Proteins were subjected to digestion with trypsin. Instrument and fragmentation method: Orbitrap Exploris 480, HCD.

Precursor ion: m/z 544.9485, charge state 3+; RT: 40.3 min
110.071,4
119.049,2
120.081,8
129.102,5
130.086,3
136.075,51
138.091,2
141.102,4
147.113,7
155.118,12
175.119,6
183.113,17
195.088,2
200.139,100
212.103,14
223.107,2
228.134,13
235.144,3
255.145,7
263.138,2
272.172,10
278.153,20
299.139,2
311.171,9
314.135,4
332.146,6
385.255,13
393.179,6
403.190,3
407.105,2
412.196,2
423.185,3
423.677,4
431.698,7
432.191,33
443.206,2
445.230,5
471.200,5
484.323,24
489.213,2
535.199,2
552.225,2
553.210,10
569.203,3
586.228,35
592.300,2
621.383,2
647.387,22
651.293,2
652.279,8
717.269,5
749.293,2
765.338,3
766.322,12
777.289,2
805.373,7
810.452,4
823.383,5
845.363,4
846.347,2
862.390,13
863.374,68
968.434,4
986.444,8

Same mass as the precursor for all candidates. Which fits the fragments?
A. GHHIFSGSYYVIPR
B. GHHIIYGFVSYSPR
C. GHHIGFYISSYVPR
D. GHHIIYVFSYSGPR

Option A. Counting the matched b and y ions gives 13 for A, 5 for B, 6 for C and 5 for D.

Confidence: 99%
Peak identities:
110.071  Imm-H
120.081  Imm-F
136.075  Imm-Y
175.119  y1
195.088  b2
255.145  y2-NH3
272.172  y2
314.135  b3-H2O
332.146  b3
385.255  y3
403.190  b8-H2O(2+)
412.196  b8(2+)
445.230  b4
484.323  y4
592.300  b5
647.387  y5
805.373  b8-H2O
810.452  y6
823.383  b8
968.434  b9-H2O
986.444  b9